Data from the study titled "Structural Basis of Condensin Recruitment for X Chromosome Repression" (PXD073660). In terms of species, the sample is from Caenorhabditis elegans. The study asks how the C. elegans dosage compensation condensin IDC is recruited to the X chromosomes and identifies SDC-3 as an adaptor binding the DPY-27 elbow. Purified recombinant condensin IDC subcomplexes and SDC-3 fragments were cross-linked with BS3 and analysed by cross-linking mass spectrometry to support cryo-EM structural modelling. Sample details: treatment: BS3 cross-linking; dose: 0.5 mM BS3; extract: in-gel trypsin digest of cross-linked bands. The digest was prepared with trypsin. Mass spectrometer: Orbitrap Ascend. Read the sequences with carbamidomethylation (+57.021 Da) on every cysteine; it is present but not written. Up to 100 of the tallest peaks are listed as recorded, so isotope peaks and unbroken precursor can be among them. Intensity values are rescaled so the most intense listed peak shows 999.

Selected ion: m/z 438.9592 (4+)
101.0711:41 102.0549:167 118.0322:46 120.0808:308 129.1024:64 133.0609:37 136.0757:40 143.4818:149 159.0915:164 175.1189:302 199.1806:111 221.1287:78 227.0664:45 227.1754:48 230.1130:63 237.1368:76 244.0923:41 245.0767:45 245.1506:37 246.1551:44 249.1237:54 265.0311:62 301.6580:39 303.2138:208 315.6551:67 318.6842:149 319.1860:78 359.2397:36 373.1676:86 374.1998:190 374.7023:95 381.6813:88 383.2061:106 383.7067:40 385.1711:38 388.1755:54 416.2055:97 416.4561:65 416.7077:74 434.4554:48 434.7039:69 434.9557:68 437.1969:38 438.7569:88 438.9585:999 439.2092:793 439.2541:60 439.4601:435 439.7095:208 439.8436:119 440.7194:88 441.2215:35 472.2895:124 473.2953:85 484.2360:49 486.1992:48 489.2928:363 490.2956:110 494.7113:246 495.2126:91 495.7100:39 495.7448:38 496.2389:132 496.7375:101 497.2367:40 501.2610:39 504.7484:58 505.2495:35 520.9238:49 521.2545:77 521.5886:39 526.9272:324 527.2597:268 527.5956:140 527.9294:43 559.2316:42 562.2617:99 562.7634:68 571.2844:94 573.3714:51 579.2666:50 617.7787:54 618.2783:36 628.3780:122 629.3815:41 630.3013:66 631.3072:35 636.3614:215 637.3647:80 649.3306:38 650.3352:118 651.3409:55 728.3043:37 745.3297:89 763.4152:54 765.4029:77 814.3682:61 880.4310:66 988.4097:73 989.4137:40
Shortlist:
  [Carbamyl]-MGRIEDQDEFWKR (confidence 50%)
  none of these (confidence 50%)
Observed mass: 1751.808 Da
Interpreted peaks:
* 438.9585 = p++++
* 439.2092 = p++++ M+1
* 439.4601 = p++++ M+2
* 489.2928 = y3
* 526.9272 = y12+++
* 120.0808 = Imm-F
* 175.1189 = y1
* 527.2597 = y12+++ M+1
* 494.7113 = b8++
* 636.3614 = y4
* 439.7095 = p++++ M+3
* 303.2138 = y2
* 374.1998 = y5-H2O++
* 102.0549 = Imm-E
* 159.0915 = Imm-W
* 318.6842 = y4++
* 527.5956 = y12+++ M+2
* 496.2389 = y7-NH3++
* 490.2956 = y3 M+1
* 383.2061 = y5++
* 496.7375 = y7-NH3++ M+1
* 562.2617 = y8++
* 374.7023 = y5-H2O++ M+1
* 495.2126 = b8++ M+1
* 745.3297 = b6
* 440.7194 = y6++
* 373.1676 = b6++
* 637.3647 = y4 M+1
* 319.1860 = y4++ M+1
* 765.4029 = y5
* 988.4097 = b8
* 434.7039 = p-NH3++++
* 434.9557 = p-NH3++++ M+1
* 562.7634 = y8++ M+1
* 315.6551 = b5++
* 880.4310 = y6
* 630.3013 = b5
* 504.7484 = y7++
* 388.1755 = b3
* 617.7787 = y9-H2O++
* 484.2360 = b4-NH3
* 486.1992 = b8-NH3++
* 434.4554 = p-H2O++++
* 245.0767 = int. ED
* 227.0664 = int. ED-H2O
* 527.9294 = y12+++ M+3
* 559.2316 = b9++
* 244.0923 = int. DQ
* 101.0711 = Imm-Q
* 383.7067 = y5++ M+1
* 989.4137 = b8 M+1
* 497.2367 = y7-NH3++ M+2
* 495.7100 = b8++ M+2
* 501.2610 = b4
* 437.1969 = b7++
* 495.7448 = y7-H2O++
* 245.1506 = y3++
* 728.3043 = b6-NH3
* 618.2783 = y9-H2O++ M+1
* 505.2495 = y7++ M+1
* 631.3072 = b5 M+1
* 441.2215 = y6++ M+1